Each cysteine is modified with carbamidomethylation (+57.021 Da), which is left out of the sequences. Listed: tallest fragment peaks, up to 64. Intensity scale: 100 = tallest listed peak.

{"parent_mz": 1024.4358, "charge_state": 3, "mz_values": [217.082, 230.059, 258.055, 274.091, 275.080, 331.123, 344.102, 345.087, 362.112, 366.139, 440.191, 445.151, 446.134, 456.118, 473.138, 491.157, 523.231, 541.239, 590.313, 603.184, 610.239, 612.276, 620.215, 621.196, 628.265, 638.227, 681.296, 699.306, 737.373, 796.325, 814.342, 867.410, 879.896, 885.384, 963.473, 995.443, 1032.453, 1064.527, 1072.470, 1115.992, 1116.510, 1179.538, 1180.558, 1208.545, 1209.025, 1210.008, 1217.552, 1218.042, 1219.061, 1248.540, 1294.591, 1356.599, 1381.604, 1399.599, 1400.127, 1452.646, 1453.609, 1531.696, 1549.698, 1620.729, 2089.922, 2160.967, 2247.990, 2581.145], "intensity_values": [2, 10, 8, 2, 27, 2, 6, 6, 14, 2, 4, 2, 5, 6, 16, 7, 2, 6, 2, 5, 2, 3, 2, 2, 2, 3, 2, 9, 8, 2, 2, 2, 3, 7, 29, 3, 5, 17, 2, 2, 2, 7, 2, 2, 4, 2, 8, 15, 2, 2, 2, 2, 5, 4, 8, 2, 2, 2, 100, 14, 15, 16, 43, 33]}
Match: CNSEFWSATSGSHAPASDDTPEFCAALR (0.99)
Monoisotopic mass: 3070.2821 Da
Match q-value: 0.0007
Protein match: Repulsive guidance molecule A (RGMA, Q96B86)
Location: 53-80
Organism: Homo sapiens
Observed mass: 3070.286 Da
Residues the ladder does not order: C1-N2, T9-H13, P21-E22, C24-R28
Matched peaks: {"217.082": "int(SE)", "258.055": "b2-NH3", "275.080": "b2", "331.123": "int(NSE)", "344.102": "b3-H2O", "345.087": "b3-NH3", "362.112": "b3", "473.138": "b4-H2O", "491.157": "b4", "590.313": "y5", "620.215": "b5-H2O", "621.196": "b5-NH3", "638.227": "b5", "737.373": "y6", "963.473": "y8", "1064.527": "y9", "1072.470": "y21-NH3(2+)", "1115.992": "y22-NH3(2+)", "1179.538": "y10", "1208.545": "y23-H2O(2+)", "1209.025": "y23-NH3(2+)", "1217.552": "y23(2+)", "1294.591": "y11", "1381.604": "y12", "1452.646": "y13", "1531.696": "y14-H2O", "1549.698": "y14", "1620.729": "y15", "2089.922": "y20", "2160.967": "y21", "2247.990": "y22", "2581.145": "y24"}

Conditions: The biological material was derived from Homo sapiens. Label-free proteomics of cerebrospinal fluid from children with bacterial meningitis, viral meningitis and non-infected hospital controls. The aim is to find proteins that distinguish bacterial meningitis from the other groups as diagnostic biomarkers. Sample details: material: cerebrospinal fluid. Digestion enzyme: trypsin. Measurements were performed with Q Exactive as the instrument. The software merged each recognised isotope cluster into one peak at charge 1.